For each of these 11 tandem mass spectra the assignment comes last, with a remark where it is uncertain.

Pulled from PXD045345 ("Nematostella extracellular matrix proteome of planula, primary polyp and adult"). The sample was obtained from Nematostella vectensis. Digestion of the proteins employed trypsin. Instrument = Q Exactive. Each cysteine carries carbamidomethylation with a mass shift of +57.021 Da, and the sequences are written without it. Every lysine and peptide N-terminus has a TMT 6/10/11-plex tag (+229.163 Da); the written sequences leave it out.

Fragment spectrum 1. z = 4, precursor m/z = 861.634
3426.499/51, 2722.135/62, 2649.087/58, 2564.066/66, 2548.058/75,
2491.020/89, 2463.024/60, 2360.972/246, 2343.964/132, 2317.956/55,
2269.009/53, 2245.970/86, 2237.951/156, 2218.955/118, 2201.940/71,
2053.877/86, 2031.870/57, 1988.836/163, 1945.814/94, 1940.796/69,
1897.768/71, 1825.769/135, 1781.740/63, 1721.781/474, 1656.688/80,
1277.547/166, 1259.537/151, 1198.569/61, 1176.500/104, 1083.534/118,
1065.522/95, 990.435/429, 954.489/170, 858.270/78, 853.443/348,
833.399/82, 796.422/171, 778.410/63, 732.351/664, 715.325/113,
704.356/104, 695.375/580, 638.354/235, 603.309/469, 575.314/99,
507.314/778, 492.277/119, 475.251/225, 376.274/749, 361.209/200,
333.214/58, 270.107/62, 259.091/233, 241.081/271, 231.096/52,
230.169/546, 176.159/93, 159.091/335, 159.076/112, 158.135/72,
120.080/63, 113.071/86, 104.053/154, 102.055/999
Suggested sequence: MNQEEEEGTIIDAFNAWDETGTGMMK plus a calcium ion in place of two protons (+37.947 Da), site not determined, 90%
Peaks accounted for: imm E 102.055 | y2 507.314 | y1 376.274 | b4 732.351 | y4 695.375 | cleaved tag 230.169 | b3 603.309 | b6 990.435 | y6 853.443 | imm W 159.091 | int. EE-H2O 241.081 | b18 2360.972 | y3 638.354 | int. EE 259.091 | b2 475.251 | b1 361.209 | y5 796.422 | y7 954.489 | b9 1277.547 | b15 1988.836 | imm M 104.053 | b9-H2O 1259.537 | b18-NH3 2343.964 | y8 1083.534 | b4-NH3 715.325 | int. GT 159.076 | b8 1176.500 | a4 704.356 | a3 575.314 | y8-H2O 1065.522 | y16 2053.877 | b12 1656.688 | y15 1940.796 | imm F 120.080 | y5-H2O 778.410 | y9 1198.569 | a1 333.214 | int. ET 231.096

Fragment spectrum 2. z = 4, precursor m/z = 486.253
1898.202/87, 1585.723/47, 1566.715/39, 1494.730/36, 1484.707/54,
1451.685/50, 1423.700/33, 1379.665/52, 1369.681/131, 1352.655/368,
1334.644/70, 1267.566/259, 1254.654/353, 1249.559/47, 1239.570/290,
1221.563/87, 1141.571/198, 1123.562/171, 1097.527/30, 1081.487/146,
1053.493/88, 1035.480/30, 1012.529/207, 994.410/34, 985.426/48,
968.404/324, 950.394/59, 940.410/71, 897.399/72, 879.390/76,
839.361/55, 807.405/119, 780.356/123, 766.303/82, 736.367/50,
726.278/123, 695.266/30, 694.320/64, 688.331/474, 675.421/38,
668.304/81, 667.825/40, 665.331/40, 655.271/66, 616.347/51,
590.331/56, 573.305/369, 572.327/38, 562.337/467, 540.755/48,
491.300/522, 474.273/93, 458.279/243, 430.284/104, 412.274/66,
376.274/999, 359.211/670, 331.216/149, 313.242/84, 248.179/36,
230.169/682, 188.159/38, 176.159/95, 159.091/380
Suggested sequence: EVDDLELWIADK, carrying a calcium ion in place of two protons (+37.947 Da) at an undetermined site, 90%
Peaks accounted for: y1 376.274 | cleaved tag 230.169 | b1 359.211 | y2 491.300 | b4 688.331 | y3 562.337 | imm W 159.091 | b3 573.305 | y9-NH3 1352.655 | y8 1254.654 | b6 968.404 | a8 1239.570 | b8 1267.566 | b2 458.279 | y7 1141.571 | y7-H2O 1123.562 | a1 331.216 | b7 1081.487 | y9 1369.681 | a2 430.284 | y2-NH3 474.273 | a7 1053.493 | a6 940.410 | b6-H2O 950.394 | y10 1484.707 | b10 1451.685 | b8-H2O 1249.559 | b11 1566.715 | y4 675.421 | a10 1423.700

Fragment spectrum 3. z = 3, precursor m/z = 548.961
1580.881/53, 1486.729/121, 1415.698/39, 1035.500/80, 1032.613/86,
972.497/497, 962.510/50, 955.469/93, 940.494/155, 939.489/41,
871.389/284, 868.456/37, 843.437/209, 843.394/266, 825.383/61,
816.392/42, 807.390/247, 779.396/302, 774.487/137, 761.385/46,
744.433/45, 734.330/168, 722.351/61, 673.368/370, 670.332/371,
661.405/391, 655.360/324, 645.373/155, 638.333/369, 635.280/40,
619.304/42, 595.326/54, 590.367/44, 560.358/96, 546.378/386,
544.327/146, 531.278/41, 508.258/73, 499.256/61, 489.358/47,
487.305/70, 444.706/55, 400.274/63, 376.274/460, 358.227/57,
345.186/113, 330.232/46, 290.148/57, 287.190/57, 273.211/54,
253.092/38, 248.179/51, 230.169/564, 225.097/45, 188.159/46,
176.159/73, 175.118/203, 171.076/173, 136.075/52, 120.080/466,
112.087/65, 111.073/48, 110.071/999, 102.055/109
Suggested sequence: GLSGEP(+15.99)GFPGRP(+15.99)GR, 70%
Peaks accounted for: cleaved tag 230.169 | y9 972.497 | imm F 120.080 | b5 673.368 | y6-NH3 638.333 | y6 655.360 | b7 843.437 | y1 175.118 | a5 645.373 | b4 544.327 | y3 345.186 | imm E 102.055 | y9-NH3 955.469 | b3 487.305 | imm R-NH3 112.087 | b2 400.274 | b1 287.190

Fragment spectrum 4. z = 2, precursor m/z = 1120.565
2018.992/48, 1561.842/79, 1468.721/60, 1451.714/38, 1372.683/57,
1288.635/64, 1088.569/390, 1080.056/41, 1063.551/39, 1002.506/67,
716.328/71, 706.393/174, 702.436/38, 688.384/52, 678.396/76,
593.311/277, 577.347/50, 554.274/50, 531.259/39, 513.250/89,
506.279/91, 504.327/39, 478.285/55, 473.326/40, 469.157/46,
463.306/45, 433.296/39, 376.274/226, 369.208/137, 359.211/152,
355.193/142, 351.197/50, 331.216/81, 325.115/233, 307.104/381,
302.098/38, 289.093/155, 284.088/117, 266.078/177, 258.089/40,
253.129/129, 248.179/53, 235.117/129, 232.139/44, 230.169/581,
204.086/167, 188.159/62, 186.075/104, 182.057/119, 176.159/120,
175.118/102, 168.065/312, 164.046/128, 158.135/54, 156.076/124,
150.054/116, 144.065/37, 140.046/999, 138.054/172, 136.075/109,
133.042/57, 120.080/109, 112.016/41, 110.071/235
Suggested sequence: EFSLPM(+15.99)PEEN(+0.98)ELNSK at M+1, 80% or EFSLPM(+15.99)PEENELNSK at M+2, 10%
Peaks accounted for (top candidate): cleaved tag 230.169 | b3 593.311 | y1 376.274 | b4 706.393 | b1 359.211 | imm F 120.080 | b2 506.279 | a1 331.216 | a4 678.396 | a2 478.285 | b4-H2O 688.384 | y3 577.347 | y2 463.306 | y7 1063.551

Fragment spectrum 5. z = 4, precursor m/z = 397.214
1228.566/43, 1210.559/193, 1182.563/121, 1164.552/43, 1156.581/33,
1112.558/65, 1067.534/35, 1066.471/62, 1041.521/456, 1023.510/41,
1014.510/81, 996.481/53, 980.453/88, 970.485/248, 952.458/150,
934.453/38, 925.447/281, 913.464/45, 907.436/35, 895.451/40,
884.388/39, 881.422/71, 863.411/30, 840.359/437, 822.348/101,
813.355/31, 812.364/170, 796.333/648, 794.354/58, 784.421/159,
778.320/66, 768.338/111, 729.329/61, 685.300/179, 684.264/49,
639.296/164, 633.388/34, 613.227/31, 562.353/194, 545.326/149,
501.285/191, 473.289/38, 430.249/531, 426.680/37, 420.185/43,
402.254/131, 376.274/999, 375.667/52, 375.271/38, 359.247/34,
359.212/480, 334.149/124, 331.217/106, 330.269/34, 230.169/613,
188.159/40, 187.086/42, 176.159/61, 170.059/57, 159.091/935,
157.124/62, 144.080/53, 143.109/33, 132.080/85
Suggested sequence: EAAATEIAWK and a calcium ion in place of two protons (+37.947 Da), position not fixed by the fragments, 90%
Peaks accounted for: y1 376.274 | imm W 159.091 | cleaved tag 230.169 | b2 430.249 | b1 359.212 | b6 840.359 | y2 562.353 | b9 1210.559 | b3 501.285 | a6 812.364 | y2-NH3 545.326 | a2 402.254 | a9 1182.563 | a1 331.217 | b6-H2O 822.348 | y6 1014.510 | y5 913.464 | y5-H2O 895.451 | a3 473.289 | y7-H2O 1067.534 | y1-NH3 359.247 | y3 633.388 | y8 1156.581

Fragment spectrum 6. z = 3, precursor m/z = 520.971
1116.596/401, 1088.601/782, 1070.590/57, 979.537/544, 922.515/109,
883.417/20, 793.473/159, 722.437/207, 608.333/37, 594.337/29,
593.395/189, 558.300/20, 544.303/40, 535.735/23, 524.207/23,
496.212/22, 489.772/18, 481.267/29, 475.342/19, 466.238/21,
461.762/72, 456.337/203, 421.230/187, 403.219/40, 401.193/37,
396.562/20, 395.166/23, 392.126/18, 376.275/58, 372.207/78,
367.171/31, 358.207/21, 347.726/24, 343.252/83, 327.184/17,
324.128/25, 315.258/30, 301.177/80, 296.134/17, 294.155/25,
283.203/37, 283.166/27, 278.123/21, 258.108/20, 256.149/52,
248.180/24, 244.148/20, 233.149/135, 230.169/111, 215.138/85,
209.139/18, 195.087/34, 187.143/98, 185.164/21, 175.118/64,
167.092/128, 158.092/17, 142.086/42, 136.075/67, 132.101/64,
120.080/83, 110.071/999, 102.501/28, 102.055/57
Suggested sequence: ILHEAEGHVITL, 99%
Peaks accounted for: imm H 110.071 | a8 1088.601 | b7 979.537 | b8 1116.596 | b4 722.437 | b2 456.337 | b3 593.395 | b5 793.473 | y2 233.149 | int. GH-CO 167.092 | cleaved tag 230.169 | b6 922.515 | y2-H2O 215.138 | b1 343.252 | b6(2+) 461.762 | y1 132.101 | imm E 102.055 | b9(2+) 608.333 | int. GH 195.087 | a1 315.258 | b7-H2O(2+) 481.267 | int. GHV 294.155 | int. EGH 324.128 | int. AEGH 395.166 | int. AEG 258.108

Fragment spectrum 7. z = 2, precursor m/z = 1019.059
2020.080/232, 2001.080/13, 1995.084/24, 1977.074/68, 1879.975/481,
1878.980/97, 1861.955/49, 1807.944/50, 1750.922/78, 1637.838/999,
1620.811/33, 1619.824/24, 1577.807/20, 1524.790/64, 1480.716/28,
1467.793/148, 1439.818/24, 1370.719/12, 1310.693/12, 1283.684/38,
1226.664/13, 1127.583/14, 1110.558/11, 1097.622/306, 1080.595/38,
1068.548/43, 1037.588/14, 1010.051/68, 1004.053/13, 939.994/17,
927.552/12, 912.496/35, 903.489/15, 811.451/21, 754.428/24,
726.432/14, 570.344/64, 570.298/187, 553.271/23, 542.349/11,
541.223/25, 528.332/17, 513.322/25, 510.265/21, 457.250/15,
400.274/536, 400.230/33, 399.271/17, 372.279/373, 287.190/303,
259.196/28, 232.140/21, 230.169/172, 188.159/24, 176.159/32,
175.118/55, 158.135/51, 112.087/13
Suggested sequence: GLP(+15.99)GPSGEP(+15.99)GKP(+15.99)GPAGR, 75%
Peaks accounted for: y15 1637.838 | b2 400.274 | a2 372.279 | y9 1097.622 | b1 287.190 | y6 570.298 | cleaved tag 230.169 | y16 1750.922 | parent-H2O(2+) 1010.051 | y14 1524.790 | b4 570.344 | y1 175.118 | y11 1283.684 | y9-NH3 1080.595 | y15-NH3 1620.811 | y4 400.230 | a1 259.196 | b3 513.322 | int. P(+15.99)GPSGE 541.223 | b6 754.428 | y15-H2O 1619.824 | y6-NH3 553.271 | y2 232.140 | b7 811.451 | int. P(+15.99)GK 528.332 | y5 457.250 | b15(2+) 903.489 | a6 726.432 | imm R-NH3 112.087 | y10 1226.664 | y7 927.552 | y12 1370.719 | b10 1110.558 | a4 542.349

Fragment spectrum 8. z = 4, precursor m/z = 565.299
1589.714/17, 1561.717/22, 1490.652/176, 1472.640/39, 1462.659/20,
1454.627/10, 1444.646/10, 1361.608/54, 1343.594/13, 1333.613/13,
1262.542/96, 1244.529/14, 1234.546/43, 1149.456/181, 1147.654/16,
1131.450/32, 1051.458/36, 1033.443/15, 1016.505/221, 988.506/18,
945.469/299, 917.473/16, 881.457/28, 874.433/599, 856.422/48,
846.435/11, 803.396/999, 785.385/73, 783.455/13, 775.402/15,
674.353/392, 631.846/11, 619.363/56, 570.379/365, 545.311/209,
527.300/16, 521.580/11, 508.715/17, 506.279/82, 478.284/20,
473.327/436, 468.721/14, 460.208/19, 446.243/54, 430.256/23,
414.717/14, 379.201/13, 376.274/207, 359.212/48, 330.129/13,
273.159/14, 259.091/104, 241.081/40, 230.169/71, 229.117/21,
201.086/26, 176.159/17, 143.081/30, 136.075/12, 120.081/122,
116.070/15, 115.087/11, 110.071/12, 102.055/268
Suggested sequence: EFIFDDDLVEVVPPK, carrying a potassium ion in place of a proton (+37.956 Da) at an undetermined site, 90%
Peaks accounted for: y2 473.327 | y3 570.379 | imm E 102.055 | y1 376.274 | b7 1149.456 | b10 1490.652 | imm F 120.081 | b8 1262.542 | b2 506.279 | cleaved tag 230.169 | b3 619.363 | b9 1361.608 | b1 359.212 | a8 1234.546 | b10-H2O 1472.640 | b7-H2O 1131.450 | b5 881.457 | a10 1462.659 | a2 478.284 | b11 1589.714 | b8-H2O 1244.529 | a9 1333.613 | b9-H2O 1343.594 | y9(2+) 631.846

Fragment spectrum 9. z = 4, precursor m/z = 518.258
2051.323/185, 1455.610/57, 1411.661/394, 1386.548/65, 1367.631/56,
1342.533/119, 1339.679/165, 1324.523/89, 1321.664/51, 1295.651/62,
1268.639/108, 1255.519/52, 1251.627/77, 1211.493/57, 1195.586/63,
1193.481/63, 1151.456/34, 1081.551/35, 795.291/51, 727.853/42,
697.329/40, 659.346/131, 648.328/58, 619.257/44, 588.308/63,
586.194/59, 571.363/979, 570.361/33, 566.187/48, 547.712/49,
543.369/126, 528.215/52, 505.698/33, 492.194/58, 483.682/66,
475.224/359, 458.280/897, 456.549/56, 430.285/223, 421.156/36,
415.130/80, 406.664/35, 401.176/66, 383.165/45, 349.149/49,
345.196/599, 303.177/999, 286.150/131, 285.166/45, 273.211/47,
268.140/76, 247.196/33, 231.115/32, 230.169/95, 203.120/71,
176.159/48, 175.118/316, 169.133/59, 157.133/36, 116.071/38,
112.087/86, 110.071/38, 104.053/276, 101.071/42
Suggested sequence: DLLIMVENTDAIGDQR plus a calcium ion in place of two protons (+37.947 Da), site not determined, 90%
Peaks accounted for: y2 303.177 | b3 571.363 | b2 458.280 | b1 345.196 | b10 1411.661 | y4 475.224 | y1 175.118 | imm M 104.053 | a2 430.285 | y6 659.346 | y2-NH3 286.150 | a3 543.369 | cleaved tag 230.169 | imm R-NH3 112.087 | int. MV-CO 203.120 | y3-NH3 401.176 | y12 1386.548 | y5 588.308 | b8 1195.586 | y11 1255.519 | y2-H2O 285.166 | y11-H2O(2+) 619.257 | imm Q 101.071 | b7 1081.551 | int. MV 231.115

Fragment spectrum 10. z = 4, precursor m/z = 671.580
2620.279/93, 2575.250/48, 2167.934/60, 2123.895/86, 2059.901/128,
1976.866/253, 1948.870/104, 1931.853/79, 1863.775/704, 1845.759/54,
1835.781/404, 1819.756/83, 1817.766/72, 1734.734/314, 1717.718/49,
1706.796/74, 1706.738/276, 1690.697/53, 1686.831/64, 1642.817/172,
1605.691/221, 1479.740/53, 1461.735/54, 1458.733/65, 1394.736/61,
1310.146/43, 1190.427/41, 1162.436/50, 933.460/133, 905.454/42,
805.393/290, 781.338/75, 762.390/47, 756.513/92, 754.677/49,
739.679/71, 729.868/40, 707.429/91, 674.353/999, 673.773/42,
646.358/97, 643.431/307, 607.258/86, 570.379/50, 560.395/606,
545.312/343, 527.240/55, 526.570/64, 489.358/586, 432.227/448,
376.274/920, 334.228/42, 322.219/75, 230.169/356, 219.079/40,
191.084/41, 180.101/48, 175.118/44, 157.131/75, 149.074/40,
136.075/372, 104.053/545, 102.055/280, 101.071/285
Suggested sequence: SDLEMQYETLQEELM(+15.99)ALK with a potassium ion in place of a proton (+37.956 Da) (unlocalised), 90%
Peaks accounted for: b4 674.353 | y1 376.274 | b13 1863.775 | y3 560.395 | y2 489.358 | imm M 104.053 | b2 432.227 | a13 1835.781 | imm Y 136.075 | cleaved tag 230.169 | b3 545.312 | b12 1734.734 | y4-CH4SO 643.431 | b5 805.393 | imm Q 101.071 | imm E 102.055 | a12 1706.738 | b14 1976.866 | b15-CH4SO 2059.901 | a14 1948.870 | a4 646.358 | y5-CH4SO 756.513 | y4 707.429 | b15 2123.895 | y10 1458.733 | y10-CH4SO 1394.736 | b13-H2O 1845.759 | b12-NH3 1717.718 | int. M(+15.99)A-CO 191.084 | int. M(+15.99)A 219.079 | y10(2+) 729.868

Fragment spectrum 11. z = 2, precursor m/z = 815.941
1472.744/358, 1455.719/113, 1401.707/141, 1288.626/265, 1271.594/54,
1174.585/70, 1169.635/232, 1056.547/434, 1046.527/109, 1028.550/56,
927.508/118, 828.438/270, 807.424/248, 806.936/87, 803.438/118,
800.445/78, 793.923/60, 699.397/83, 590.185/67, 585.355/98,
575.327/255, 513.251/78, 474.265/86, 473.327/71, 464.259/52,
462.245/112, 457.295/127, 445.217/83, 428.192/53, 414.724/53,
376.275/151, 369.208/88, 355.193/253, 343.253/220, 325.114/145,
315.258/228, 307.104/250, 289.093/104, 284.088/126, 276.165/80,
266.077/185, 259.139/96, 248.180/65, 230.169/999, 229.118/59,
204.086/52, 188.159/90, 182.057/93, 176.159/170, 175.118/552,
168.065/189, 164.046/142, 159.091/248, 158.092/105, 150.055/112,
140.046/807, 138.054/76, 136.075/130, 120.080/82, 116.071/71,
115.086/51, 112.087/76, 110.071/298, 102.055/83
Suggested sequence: LNQNQ(+0.98)VEIWTR, 98%
Peaks accounted for: cleaved tag 230.169 | y1 175.118 | b7 1056.547 | b5 828.438 | y10 1288.626 | y4 575.327 | imm W 159.091 | parent-NH3(2+) 807.424 | b8 1169.635 | a1 315.258 | b1 343.253 | b2 457.295 | b6 927.508 | y6 803.438 | y3 462.245 | y8 1046.527 | y1-NH3 158.092 | b3 585.355 | y2-NH3 259.139 | parent-H2O(2+) 806.936 | imm E 102.055 | b4 699.397 | y3-NH3 445.217 | y2 276.165 | a5 800.445 | imm R-NH3 112.087 | y9 1174.585 | int. Q(+0.98)V 229.118 | a7 1028.550 | y10-NH3 1271.594